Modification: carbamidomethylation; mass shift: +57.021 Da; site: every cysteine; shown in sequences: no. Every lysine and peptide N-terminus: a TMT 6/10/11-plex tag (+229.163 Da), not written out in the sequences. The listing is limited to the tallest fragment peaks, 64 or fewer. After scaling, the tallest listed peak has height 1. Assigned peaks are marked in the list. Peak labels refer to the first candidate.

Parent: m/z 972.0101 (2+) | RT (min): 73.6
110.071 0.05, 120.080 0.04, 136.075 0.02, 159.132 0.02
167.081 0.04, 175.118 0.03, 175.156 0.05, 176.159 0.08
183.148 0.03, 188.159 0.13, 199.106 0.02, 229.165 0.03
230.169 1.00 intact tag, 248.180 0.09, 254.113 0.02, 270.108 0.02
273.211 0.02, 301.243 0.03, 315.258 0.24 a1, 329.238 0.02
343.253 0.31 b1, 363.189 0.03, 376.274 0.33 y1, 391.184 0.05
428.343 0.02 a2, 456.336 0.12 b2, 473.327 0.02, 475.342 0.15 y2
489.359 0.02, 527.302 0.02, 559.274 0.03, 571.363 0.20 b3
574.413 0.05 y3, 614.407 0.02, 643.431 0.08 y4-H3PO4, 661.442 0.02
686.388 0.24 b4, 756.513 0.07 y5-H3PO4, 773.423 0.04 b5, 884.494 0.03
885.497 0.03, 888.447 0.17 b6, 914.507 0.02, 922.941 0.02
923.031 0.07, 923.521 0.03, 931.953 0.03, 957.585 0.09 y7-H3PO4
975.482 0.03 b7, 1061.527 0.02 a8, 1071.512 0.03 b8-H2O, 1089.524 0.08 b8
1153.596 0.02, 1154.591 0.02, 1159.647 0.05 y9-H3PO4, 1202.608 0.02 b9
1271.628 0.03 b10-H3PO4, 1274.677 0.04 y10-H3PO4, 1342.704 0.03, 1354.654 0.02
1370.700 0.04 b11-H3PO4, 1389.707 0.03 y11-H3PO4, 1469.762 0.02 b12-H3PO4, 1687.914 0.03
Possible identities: {"IIDDSDSNLS[+79.9663]VVK": "60%", "ILDDSDSNLS[+79.9663]VVK": "35%"}
I/L variants: identical fragment masses.
Neutral mass: 1942.006 Da

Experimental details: Sampled organism(s): Homo sapiens. Experimental condition: strain: KKU-100; material: biliary tract cancer cells; extract: IMAC phosphopeptide enrichment. Peptides were generated by digestion with trypsin. Instrument = Q Exactive.